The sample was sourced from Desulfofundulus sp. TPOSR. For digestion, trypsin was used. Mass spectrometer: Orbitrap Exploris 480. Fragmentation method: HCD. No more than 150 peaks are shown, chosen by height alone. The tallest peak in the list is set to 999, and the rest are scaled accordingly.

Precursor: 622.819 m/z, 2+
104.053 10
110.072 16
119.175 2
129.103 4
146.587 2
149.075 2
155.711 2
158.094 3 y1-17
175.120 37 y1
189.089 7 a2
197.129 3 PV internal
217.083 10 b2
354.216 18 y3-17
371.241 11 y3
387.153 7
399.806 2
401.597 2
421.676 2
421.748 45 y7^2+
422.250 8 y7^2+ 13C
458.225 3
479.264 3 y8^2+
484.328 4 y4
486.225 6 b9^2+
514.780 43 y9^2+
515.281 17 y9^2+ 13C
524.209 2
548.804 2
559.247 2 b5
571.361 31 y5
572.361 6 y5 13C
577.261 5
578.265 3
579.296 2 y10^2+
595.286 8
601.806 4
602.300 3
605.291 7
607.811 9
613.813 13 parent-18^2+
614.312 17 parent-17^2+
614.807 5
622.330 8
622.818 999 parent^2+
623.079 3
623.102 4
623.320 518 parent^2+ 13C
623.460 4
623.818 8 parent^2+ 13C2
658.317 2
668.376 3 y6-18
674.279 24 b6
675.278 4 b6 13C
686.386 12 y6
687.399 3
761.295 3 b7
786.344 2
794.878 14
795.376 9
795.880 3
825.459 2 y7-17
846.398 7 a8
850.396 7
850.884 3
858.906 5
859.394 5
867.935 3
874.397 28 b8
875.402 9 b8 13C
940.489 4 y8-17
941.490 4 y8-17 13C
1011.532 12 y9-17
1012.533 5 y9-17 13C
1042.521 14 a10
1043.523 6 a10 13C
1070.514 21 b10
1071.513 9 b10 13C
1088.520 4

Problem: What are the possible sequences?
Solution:
#1 SEADRDSLPVR [99%]